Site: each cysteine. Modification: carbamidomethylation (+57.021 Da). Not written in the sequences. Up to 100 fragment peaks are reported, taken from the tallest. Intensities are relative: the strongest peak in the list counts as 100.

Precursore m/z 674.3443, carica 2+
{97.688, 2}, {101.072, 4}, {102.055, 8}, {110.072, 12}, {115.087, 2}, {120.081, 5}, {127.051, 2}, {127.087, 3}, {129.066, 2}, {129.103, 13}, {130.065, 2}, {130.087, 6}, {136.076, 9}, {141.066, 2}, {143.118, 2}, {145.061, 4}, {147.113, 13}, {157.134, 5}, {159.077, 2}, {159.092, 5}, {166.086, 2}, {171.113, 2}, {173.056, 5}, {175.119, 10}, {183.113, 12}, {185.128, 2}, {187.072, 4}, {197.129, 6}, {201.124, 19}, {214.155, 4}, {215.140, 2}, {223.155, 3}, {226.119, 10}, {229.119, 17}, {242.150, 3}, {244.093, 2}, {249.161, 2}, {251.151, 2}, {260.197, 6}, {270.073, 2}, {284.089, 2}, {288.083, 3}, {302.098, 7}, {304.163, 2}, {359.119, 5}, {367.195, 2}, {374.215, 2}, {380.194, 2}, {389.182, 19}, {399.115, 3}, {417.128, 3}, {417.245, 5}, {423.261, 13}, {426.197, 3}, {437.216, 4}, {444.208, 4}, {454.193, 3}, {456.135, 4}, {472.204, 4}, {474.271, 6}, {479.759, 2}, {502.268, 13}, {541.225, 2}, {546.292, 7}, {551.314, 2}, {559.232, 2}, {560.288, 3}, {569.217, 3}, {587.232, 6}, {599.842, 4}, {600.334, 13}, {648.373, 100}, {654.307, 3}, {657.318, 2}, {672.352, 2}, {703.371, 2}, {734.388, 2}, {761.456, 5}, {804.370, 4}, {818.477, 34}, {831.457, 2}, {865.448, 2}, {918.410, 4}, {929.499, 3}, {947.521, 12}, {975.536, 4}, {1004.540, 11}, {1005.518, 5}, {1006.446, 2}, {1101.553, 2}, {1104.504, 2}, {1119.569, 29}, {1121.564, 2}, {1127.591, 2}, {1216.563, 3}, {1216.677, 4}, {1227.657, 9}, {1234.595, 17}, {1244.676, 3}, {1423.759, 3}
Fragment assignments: 147.113 = y1 +K; 260.197 = y2 +I; 423.261 = y3 +Y; 551.314 = y4 +Q; 648.373 = y5 +P; 761.456 = y6 +L; 818.477 = y7 +G; 947.521 = y8 +E; 1004.540 = y9 +G; 1119.569 = y10 +N[Deamidated]; 560.288 = y10(2+); 1234.595 = y11 +D; 229.119 = b2 +LD; 587.232 = b6; 129.103 = y1-H2O; 130.087 = y1-NH3; 1101.553 = y10-H2O; 569.217 = b6-H2O; 201.124 = a2; 143.118 = internal GL-CO; 145.061 = internal N[Deamidated]G-CO; 159.077 = internal GE-CO; 171.113 = internal GL; 173.056 = internal N[Deamidated]G; 187.072 = internal GE; 226.119 = internal PQ; 244.093 = internal GEG; 284.089 = internal N[Deamidated]GE-H2O; 288.083 = internal DN[Deamidated]G; 302.098 = internal N[Deamidated]GE; 359.119 = internal N[Deamidated]GEG; 389.182 = internal PQY; 417.128 = internal DN[Deamidated]GE; 502.268 = internal LPQY; 101.072 = Q immonium; 102.055 = E immonium; 136.076 = Y immonium
Best match: LDN[Deamidated]GEGLPQYIK (confidence 99%)
Calculated mass: 1346.6718 Da
Error: +1.7 ppm
Matched intensity: 64%
Observed mass: 1346.674 Da

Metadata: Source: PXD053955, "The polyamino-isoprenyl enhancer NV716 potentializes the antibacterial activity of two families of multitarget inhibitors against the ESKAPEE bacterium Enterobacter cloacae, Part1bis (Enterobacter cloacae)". Taxon: Enterobacter cloacae. Sample details: strain: ATCC 23355; material: cell lysate; extract: streptavidin enrichment of click-labelled proteins. For digestion, trypsin was used. Run on Q Exactive Plus. Where isotope peaks gave a fragment's charge, it was converted to its singly charged m/z.